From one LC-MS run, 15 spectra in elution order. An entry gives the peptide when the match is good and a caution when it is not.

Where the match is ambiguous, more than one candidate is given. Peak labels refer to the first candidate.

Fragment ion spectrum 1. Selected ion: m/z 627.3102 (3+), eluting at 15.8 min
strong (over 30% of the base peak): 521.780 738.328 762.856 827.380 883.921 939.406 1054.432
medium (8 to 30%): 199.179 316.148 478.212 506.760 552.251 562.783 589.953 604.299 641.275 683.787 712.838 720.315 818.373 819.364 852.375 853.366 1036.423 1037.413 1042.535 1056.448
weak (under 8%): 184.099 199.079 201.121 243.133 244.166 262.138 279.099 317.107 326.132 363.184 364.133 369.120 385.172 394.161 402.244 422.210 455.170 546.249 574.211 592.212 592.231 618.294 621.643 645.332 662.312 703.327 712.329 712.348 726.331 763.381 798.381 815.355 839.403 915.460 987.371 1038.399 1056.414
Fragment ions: [(402.244, "y3"), (645.332, "y5"), (839.403, "y7"), (604.299, "y10^2+"), (712.329, "y12^2+"), (762.856, "y13^2+"), (827.380, "y14^2+"), (883.921, "y15^2+"), (618.294, "b11^2+"), (703.327, "y12-H2O^2+"), (818.373, "y14-H2O^2+"), (199.179, "a2"), (621.643, "prec-NH3^3+")]
Best hit: LLETTDRPDGHQN(deam)NLR 0.80; alternatively LLETTDRPDGHQ(deam)NNLR 0.15
Source protein: Importin subunit beta-1 (KPNB1, Q14974)
Location: 510-525

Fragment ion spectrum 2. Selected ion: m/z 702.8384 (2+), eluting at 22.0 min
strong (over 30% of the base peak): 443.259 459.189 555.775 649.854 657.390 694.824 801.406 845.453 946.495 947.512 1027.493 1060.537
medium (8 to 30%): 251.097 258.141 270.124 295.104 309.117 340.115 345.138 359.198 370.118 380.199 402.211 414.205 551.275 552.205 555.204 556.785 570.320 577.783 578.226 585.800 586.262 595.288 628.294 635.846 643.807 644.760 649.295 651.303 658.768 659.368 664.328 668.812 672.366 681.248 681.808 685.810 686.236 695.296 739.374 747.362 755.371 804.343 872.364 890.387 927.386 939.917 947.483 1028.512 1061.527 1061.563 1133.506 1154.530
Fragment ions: [(443.259, "y4"), (657.390, "y6"), (845.453, "y8"), (946.495, "y9"), (1060.537, "y10"), (345.138, "b3"), (258.141, "y2-NH3"), (585.800, "y11-H2O^2+"), (643.807, "y12-NH3^2+")]
Best hit: TN(deam)QNTGMTLPAQK 0.75; alternatively TNQ(deam)NTGMTLPAQK 0.05; alternatively something unlisted 0.20

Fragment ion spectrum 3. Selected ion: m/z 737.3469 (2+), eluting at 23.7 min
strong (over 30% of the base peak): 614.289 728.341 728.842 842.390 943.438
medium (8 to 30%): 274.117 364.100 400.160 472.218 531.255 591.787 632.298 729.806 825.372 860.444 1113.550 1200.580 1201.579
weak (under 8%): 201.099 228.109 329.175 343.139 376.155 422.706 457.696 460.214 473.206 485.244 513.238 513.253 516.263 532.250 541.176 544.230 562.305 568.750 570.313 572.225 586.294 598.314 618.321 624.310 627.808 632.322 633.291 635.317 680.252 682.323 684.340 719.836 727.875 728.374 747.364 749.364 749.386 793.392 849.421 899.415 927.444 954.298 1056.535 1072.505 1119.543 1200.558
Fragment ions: [(842.390, "y7"), (943.438, "y8"), (472.218, "y8^2+"), (1056.535, "y9"), (1113.550, "y10"), (1200.580, "y11"), (274.117, "b2"), (531.255, "b5"), (632.298, "b6"), (825.372, "y7-NH3"), (591.787, "y11-H2O^2+"), (627.808, "y12-NH3^2+"), (343.139, "b3-H2O"), (400.160, "b4-H2O"), (513.253, "b5-H2O"), (614.289, "b6-H2O"), (728.341, "prec-H2O^2+"), (728.842, "prec-NH3^2+"), (1201.579, "y11 M+1")]
Best hit: W(ox)ASGLTPAQNC(cam)PR 0.40; alternatively something unlisted 0.60

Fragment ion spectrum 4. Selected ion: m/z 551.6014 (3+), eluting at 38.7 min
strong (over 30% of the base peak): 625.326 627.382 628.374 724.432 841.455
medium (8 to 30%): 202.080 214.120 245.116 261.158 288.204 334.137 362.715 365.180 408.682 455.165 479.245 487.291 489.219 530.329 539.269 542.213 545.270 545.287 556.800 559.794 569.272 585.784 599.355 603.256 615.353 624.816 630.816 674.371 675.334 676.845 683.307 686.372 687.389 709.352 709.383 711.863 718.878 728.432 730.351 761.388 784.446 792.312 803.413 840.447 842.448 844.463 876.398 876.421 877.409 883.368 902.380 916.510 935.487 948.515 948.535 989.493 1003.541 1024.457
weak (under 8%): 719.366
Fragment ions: [(530.329, "y4"), (627.382, "y5"), (724.432, "y6"), (362.715, "y6^2+"), (948.535, "y8"), (624.816, "y10^2+"), (542.213, "b4"), (792.312, "b6"), (675.334, "b11^2+"), (844.463, "y7-NH3"), (709.352, "y11-NH3^2+")]
Best hit: SMWHYSHPPLLER 0.99
Chemical formula: C76H109N21O19S
Calculated mass: 1651.7929 Da
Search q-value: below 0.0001
Source protein: CAAX prenyl protease 1 homolog (ZMPSTE24, O75844)
Location: 453-465
Residues whose order the peaks leave open: S1-W3, E12-R13

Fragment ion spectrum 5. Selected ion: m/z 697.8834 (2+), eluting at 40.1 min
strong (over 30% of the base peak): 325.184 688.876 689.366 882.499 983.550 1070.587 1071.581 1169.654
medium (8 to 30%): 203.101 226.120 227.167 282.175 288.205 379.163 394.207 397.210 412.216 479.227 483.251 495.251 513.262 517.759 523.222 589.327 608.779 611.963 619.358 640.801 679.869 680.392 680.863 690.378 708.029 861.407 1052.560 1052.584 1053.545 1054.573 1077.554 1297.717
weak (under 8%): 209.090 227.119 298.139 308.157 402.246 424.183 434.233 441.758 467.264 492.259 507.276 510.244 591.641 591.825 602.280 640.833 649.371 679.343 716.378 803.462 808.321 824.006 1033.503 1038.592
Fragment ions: -
Best hit: no peptide assigned

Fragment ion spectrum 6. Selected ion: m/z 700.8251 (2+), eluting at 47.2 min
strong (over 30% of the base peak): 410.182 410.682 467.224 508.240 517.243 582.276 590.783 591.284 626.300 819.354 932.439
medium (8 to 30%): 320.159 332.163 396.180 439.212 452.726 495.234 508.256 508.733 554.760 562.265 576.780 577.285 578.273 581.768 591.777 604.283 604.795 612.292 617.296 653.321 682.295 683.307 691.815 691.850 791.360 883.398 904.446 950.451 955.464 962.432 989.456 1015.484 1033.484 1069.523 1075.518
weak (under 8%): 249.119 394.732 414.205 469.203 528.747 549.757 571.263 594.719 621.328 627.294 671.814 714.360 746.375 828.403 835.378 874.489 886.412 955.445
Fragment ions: [(962.432, "y8"), (439.212, "b4"), (682.295, "b6"), (819.354, "b7"), (410.182, "b7^2+"), (932.439, "b8"), (1033.484, "b9"), (517.243, "b9^2+"), (590.783, "b10^2+"), (626.300, "b11^2+"), (1015.484, "b9-H2O"), (508.240, "b9-H2O^2+"), (508.733, "b9-NH3^2+"), (581.768, "b10-H2O^2+"), (617.296, "b11-H2O^2+"), (791.360, "a7"), (904.446, "a8"), (691.815, "prec-H2O^2+"), (320.159, "int TFA"), (467.224, "int DHIT"), (591.284, "b10^2+ M+1")]
Best hit: GMLHQDHITFAM 0.99
Chemical formula: C61H93N17O17S2
Calculated mass: 1399.6377 Da
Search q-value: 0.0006
Source protein: Cytoplasmic dynein 1 heavy chain 1 (DYNC1H1, Q14204)
Location: 3874-3885
Residues whose order the peaks leave open: G1-H4, Q5-D6

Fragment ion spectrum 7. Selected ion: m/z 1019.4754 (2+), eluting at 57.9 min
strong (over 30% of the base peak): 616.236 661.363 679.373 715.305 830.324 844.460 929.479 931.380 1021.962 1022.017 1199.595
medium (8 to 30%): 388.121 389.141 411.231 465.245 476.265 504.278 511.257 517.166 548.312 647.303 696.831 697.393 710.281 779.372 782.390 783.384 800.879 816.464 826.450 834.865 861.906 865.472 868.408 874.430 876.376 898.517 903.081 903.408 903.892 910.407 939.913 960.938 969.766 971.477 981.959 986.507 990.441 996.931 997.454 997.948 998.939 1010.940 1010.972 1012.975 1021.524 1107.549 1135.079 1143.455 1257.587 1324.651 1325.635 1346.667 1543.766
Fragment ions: [(548.312, "y5"), (782.390, "y7"), (1107.549, "y10"), (388.121, "b3"), (517.166, "b4"), (616.236, "b5"), (715.305, "b6"), (830.324, "b7"), (931.380, "b8"), (1143.455, "b10"), (1010.972, "prec-NH3^2+"), (465.245, "int HVEV")]
Best hit: C(triox)HVEVVDTPDIFSSQVSK 0.85; alternatively something unlisted 0.15
Chemical formula: C86H136N22O33S
Calculated mass: 2036.9361 Da
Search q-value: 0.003
Source protein: GTPase IMAP family member 1 (GIMAP1, Q8WWP7)
Location: 76-93
Residues whose order the peaks leave open: C1-V3, P9-D10, F12-S13, S14-K18

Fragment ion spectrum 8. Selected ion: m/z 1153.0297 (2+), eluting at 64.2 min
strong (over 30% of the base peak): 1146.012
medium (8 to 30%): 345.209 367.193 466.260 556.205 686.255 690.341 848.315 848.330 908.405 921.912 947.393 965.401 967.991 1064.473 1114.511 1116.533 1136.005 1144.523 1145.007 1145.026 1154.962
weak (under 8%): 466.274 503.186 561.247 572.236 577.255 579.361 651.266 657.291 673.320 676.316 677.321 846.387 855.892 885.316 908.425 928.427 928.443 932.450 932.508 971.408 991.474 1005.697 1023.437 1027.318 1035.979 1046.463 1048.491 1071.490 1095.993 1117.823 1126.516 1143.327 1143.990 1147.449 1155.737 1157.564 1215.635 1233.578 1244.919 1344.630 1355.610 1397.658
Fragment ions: [(367.193, "y3"), (466.260, "y4"), (579.361, "y5"), (1397.658, "y13"), (921.912, "y17^2+"), (1035.979, "y19^2+"), (577.255, "b5"), (690.341, "b6"), (908.425, "b8"), (1023.437, "b9"), (855.892, "y16-H2O^2+"), (673.320, "b6-NH3"), (1144.523, "prec-NH3^2+"), (1145.026, "prec-NH3^2+ M+1")]
Best hit: AYIDNLM(ox)ADGTC(cam)QDAAIVGYK 0.90
Chemical formula: C98H153N25O35S2
Calculated mass: 2304.0402 Da
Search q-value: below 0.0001
Source protein: Profilin-1 (PFN1, P07737)
Location: 6-26
Residues whose order the peaks leave open: A1-Y2, I3-D4, M7-A8, G10-A16, G19-K21

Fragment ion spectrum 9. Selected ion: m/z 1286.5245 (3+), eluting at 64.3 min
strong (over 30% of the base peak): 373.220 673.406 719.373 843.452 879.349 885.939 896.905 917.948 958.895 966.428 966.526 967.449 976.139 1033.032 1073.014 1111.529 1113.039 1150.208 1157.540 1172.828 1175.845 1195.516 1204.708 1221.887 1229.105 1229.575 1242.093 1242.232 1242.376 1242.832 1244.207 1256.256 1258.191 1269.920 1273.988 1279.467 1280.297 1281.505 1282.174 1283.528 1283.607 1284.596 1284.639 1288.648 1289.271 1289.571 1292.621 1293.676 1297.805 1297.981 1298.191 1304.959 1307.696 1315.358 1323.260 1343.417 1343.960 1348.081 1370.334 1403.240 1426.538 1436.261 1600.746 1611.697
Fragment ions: [(719.373, "y6"), (966.428, "y8")]
Best hit: FC(cam)KPLFWVC(cam)DSVNDC(cam)GDNSDEQGC(cam)SC(cam)PAQTFR picked at isotope +1 0.35; alternatively something unlisted 0.65

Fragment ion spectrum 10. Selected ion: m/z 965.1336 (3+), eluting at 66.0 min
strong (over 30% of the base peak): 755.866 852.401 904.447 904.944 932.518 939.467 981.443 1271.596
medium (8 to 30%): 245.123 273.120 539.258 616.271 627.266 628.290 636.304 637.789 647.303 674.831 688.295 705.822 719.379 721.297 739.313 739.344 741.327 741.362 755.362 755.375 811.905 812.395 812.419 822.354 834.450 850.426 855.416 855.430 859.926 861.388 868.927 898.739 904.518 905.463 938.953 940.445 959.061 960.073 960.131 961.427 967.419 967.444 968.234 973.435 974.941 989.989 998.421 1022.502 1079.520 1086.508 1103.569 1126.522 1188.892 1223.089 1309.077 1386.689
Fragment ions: [(739.313, "y6"), (852.401, "y7"), (1086.508, "y9"), (1271.596, "y11"), (636.304, "y11^2+"), (981.443, "y17^2+"), (932.518, "b9"), (755.362, "b14^2+"), (811.905, "b15^2+"), (868.927, "b16^2+"), (904.447, "b17^2+"), (859.926, "b16-H2O^2+"), (938.953, "b18-H2O^2+"), (904.518, "a9"), (273.120, "int NAS"), (904.944, "b17^2+ M+1")]
Best hit: VHLTPVEGVPDSDYINASFIN(deam)GYQEK 0.70; alternatively something unlisted 0.30

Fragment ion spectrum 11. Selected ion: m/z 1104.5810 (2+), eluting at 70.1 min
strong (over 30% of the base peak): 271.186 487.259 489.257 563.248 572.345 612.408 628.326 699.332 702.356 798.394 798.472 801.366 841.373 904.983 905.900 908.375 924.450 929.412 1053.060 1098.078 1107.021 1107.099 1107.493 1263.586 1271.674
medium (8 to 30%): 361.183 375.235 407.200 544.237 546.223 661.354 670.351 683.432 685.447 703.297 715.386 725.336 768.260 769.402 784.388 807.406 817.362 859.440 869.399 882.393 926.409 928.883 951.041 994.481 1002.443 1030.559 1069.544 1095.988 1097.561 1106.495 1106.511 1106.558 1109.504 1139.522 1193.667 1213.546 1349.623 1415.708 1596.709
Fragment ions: [(487.259, "y4"), (699.332, "y6"), (924.450, "y9"), (1596.709, "y15"), (612.408, "b6"), (683.432, "b7"), (798.472, "b8")]
Best hit: KGTVLLADNVIC(cam)PGAPDFLAH 0.50; alternatively something unlisted 0.50

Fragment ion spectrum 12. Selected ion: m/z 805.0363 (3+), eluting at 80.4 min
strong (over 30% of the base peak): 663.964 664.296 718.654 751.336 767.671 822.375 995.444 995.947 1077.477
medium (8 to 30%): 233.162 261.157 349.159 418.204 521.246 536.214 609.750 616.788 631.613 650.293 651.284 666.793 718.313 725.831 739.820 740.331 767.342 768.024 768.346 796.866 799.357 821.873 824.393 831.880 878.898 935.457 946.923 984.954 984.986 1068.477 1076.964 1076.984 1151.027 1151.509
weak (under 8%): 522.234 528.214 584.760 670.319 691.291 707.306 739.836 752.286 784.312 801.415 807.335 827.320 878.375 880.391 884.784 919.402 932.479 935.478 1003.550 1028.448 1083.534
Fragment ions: [(521.246, "y4"), (650.293, "y5"), (751.336, "y6"), (822.375, "y7"), (935.457, "y8"), (878.375, "y14^2+"), (995.444, "y16^2+"), (663.964, "y16^3+"), (1076.984, "y17^2+"), (767.342, "y18^3+"), (261.157, "b2"), (739.836, "b11^2+"), (831.880, "b13^2+"), (946.923, "b15^2+"), (1068.477, "y17-NH3^2+"), (233.162, "a2"), (799.357, "prec-NH3^3+"), (349.159, "int PHN"), (664.296, "y16^3+ M+1"), (995.947, "y16^2+ M+1")]
Best hit: IFYPHNFFDQFLATEVC(cam)SR with a sodium ion in place of a proton (+21.982 Da); the site is not settled 0.40; alternatively something unlisted 0.60

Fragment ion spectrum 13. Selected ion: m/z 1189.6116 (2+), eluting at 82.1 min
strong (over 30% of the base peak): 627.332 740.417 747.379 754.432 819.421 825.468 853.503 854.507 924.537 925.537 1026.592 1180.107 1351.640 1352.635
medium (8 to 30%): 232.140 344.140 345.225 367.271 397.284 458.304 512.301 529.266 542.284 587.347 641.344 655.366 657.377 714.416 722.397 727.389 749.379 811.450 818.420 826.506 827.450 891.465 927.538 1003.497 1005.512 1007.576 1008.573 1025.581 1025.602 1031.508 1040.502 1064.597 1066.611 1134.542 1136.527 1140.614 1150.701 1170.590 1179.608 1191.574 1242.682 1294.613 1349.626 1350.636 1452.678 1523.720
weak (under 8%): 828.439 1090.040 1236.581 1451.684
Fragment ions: [(747.379, "y6"), (818.420, "y7"), (1170.590, "y11"), (754.432, "y7-CH4SO")]
Best hit: LQARAPNPTATSPPASAPRTAM(ox)R 0.30; alternatively something unlisted 0.70

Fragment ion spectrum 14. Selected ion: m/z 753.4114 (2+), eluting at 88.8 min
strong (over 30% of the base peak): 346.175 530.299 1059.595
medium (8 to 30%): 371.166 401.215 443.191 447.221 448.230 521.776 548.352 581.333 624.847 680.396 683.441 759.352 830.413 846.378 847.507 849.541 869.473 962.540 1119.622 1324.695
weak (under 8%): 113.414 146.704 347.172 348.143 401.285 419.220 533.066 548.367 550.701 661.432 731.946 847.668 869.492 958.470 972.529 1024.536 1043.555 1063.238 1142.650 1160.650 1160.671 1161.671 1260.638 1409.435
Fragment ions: [(401.285, "y3"), (548.352, "y4"), (661.432, "y5"), (847.507, "y6"), (962.540, "y7"), (1059.595, "y8"), (530.299, "y8^2+"), (1160.650, "y9"), (346.175, "b3"), (447.221, "b4"), (958.470, "b8")]
Best hit: (+26)-VGYTPDWIFLLR 0.90
Calculated mass: 1504.8078 Da
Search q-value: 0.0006
Residues whose order the peaks leave open: V1-Y3, L10-R12

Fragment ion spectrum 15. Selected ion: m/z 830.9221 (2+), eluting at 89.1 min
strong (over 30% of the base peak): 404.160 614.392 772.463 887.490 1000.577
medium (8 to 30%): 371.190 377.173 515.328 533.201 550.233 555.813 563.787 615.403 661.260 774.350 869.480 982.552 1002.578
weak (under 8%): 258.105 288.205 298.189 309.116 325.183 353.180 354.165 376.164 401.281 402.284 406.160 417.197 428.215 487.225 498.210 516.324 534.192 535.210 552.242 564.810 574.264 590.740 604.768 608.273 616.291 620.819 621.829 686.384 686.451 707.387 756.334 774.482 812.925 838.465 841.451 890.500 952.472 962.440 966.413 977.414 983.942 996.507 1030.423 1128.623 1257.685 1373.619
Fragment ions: [(288.205, "y2"), (401.281, "y3"), (515.328, "y4"), (614.392, "y5"), (772.463, "y7"), (887.490, "y8"), (1000.577, "y9"), (1128.623, "y10"), (564.810, "y10^2+"), (1257.685, "y11"), (404.160, "b3"), (533.201, "b4"), (661.260, "b5"), (774.350, "b6"), (1373.619, "b12"), (869.480, "y8-H2O"), (982.552, "y9-H2O"), (555.813, "y10-H2O^2+"), (620.819, "y11-NH3^2+"), (756.334, "b6-H2O"), (1030.423, "b9-NH3"), (376.164, "a3"), (258.105, "int EQ"), (353.180, "int LEQ-H2O"), (371.190, "int LEQ")]
Best hit: C(pyrocam)FLEQIDSAVNIIR 0.70; alternatively something unlisted 0.30

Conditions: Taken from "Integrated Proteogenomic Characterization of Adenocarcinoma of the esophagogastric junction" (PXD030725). The sample was sourced from Homo sapiens. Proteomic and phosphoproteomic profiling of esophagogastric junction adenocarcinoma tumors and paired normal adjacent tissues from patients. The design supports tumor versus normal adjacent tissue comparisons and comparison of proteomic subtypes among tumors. Conditions of this sample: material: esophagogastric junction tissue. Proteolysis: trypsin. The experiment used autoflex as its mass spectrometer.